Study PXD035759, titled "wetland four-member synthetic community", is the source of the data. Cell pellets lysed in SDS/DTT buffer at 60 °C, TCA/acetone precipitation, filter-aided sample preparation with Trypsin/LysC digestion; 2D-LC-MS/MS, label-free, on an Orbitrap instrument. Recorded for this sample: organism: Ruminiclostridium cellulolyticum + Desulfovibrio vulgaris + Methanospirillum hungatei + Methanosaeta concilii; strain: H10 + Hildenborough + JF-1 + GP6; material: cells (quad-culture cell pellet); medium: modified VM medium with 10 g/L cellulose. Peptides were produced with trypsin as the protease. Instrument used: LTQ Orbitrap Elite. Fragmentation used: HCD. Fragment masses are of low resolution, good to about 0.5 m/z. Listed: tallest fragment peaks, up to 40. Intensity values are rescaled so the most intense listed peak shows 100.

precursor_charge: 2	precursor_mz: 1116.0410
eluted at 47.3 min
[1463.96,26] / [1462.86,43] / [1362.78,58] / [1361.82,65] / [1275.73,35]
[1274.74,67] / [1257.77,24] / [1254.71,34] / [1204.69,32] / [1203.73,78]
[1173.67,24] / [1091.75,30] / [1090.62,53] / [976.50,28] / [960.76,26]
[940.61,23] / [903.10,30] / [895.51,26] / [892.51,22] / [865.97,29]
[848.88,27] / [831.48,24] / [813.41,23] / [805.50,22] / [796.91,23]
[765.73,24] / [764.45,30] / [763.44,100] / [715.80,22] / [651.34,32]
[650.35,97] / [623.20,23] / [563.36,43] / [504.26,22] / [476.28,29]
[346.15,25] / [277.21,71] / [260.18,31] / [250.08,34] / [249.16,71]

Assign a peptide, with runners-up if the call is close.
LYETDM[+15.9949]TSAINNVLSSTDIK
Match confidence: 0.99

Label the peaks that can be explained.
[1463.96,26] y14+i / [1462.86,43] y14 / [1362.78,58] y13+i / [1361.82,65] y13 / [1275.73,35] y12+i
[1274.74,67] y12 / [1257.77,24] y12-NH3 / [1254.71,34] unassigned / [1204.69,32] y11+i / [1203.73,78] y11
[1173.67,24] unassigned / [1091.75,30] y10+i / [1090.62,53] y10 / [976.50,28] y9 / [960.76,26] unassigned
[940.61,23] unassigned / [903.10,30] unassigned / [895.51,26] unassigned / [892.51,22] unassigned / [865.97,29] unassigned
[848.88,27] unassigned / [831.48,24] unassigned / [813.41,23] unassigned / [805.50,22] y15(2+) / [796.91,23] unassigned
[765.73,24] unassigned / [764.45,30] y7+i / [763.44,100] y7 / [715.80,22] unassigned / [651.34,32] y6+i
[650.35,97] y6 / [623.20,23] unassigned / [563.36,43] y5 / [504.26,22] unassigned / [476.28,29] y4
[346.15,25] unassigned / [277.21,71] b2 / [260.18,31] y2 / [250.08,34] unassigned / [249.16,71] a2

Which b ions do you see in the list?
b2.

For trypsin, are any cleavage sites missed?
Missed cleavages: none.